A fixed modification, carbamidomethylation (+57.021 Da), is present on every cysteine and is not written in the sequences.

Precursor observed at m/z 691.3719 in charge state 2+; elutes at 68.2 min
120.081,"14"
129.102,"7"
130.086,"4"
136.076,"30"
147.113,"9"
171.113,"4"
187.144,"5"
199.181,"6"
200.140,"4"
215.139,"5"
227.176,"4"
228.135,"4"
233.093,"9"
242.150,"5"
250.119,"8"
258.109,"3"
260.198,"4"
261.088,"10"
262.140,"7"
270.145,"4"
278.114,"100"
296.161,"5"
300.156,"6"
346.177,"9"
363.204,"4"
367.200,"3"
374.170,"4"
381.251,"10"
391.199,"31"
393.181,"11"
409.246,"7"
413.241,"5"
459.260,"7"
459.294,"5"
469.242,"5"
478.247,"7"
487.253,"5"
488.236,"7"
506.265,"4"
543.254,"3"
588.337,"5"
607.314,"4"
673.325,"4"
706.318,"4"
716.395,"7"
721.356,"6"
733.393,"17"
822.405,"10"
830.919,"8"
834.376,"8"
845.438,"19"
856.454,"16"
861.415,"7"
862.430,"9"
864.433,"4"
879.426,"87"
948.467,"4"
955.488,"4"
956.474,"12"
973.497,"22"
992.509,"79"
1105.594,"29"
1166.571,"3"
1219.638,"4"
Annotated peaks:
mz,ion
147.11,y1
260.20,y2
459.29,y4
588.34,y5
716.40,y6
845.44,y7
973.50,y8
487.25,y8++
296.16,b3
409.25,b4
129.10,y1-H2O
130.09,y1-NH3
955.49,y8-H2O
956.47,y8-NH3
478.25,y8-H2O++
381.25,a4
Top hit: (-17.03)-QALIQEQEAQIK
Conf.: firm
Runners-up: none
Mods: cyclisation to pyroglutamate on the N-terminus
Molecular formula: C60H100N16O21
Matched intensity: 17%
Bond coverage: 8 of 11
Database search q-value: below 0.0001
Precursor neutral mass: 1380.729 Da
Likely co-fragmented peptide: YNILGTNTIMDK, charge 2, m/z 691.86; its peaks: y2 262.14, b2 278.11, b3 391.20, y3 393.18, y4 506.27, y5 607.31, y6 721.36, y7 822.41, y8 879.43, y9 992.51, y10 1105.59, y11 1219.64

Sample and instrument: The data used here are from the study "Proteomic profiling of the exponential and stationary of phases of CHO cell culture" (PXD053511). The sample material stems from Cricetulus griseus. Sample details: strain: CHO-K1GS (non-antibody producing); material: cell pellet; medium: CD FortiCHO with 4 mM L-glutamine; treatment: cycloheximide before harvest; dose: 100 µg/ml for 5 min; time: 96 h (exponential phase). The digesting enzyme was trypsin. Instrument: Orbitrap Eclipse, HCD.